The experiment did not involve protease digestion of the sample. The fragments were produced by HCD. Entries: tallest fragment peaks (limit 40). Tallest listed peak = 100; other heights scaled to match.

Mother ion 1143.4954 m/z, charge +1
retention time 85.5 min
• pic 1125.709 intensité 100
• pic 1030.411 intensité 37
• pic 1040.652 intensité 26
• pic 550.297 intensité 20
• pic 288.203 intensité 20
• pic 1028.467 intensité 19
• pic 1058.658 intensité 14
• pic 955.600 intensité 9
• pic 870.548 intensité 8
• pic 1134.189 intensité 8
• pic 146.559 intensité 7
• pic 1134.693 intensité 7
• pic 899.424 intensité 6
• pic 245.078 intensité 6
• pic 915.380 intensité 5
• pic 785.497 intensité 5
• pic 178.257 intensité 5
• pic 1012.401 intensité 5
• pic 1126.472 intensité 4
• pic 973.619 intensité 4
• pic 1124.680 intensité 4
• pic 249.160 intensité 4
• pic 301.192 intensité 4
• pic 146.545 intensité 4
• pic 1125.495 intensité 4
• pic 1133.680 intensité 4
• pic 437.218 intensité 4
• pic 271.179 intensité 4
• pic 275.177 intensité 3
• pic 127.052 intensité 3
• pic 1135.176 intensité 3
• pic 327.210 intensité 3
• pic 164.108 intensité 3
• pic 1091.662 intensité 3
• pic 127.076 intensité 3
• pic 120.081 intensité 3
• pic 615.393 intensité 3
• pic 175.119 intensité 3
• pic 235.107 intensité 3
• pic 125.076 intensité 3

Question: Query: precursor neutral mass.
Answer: By the relation M = (m/z − 1.00728) × 1, M is 1142.488 Da.

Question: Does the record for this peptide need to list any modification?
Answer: None to report.

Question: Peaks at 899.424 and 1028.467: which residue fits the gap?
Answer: That is a gap of 129.043, so it matches glutamate (E) (residue mass 129.043).

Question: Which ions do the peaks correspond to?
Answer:
y2 288.203
y4 550.297
y7 899.424
y8 1028.467
b2 245.078
b8 1012.401
p-NH3 1126.472
imm(F) 120.081

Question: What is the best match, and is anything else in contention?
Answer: DEFSDFDRL - 99%

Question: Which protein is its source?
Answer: Epsin-1 (EPN1, Q9Y6I3), residues 402 to 410.